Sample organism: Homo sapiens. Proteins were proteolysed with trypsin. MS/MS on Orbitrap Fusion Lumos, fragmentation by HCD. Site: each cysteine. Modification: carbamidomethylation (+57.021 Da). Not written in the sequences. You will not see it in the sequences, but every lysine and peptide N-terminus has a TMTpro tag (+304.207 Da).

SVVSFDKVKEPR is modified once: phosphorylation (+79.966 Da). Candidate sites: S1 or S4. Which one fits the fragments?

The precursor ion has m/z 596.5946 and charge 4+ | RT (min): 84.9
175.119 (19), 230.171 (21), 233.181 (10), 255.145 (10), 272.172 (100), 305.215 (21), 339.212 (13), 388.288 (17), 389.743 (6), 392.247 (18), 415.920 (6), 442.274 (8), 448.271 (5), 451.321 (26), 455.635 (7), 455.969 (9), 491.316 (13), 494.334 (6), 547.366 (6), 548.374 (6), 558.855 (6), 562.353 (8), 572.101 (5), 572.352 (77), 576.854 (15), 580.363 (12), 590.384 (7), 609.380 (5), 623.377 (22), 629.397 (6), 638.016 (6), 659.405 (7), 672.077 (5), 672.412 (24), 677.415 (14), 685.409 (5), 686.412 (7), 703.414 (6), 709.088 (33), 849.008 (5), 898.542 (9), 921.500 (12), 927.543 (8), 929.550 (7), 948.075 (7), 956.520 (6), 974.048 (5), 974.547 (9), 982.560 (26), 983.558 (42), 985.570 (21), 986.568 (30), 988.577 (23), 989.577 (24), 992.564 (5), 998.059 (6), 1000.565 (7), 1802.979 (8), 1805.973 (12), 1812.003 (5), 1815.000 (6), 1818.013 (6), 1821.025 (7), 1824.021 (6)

S4 fits b1 at 392.247, b2 at 491.316 and b3 at 590.384; the alternative, S1, fails to. The modification is located at S4, i.e. SVVS[Phospho]FDKVKEPR.

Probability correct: 99%
Fragment ions: 175.119 y1; 272.172 y2; 455.635 y6^3; 392.247 b1; 491.316 b2; 590.384 b3; 255.145 y2-NH3; 659.405 b4-H3PO4; 921.500 b6-H3PO4; 983.558 b9-NH3^2; 572.101 parent-H3PO4^4; 305.215 tag ion; 455.969 y6^3 M+1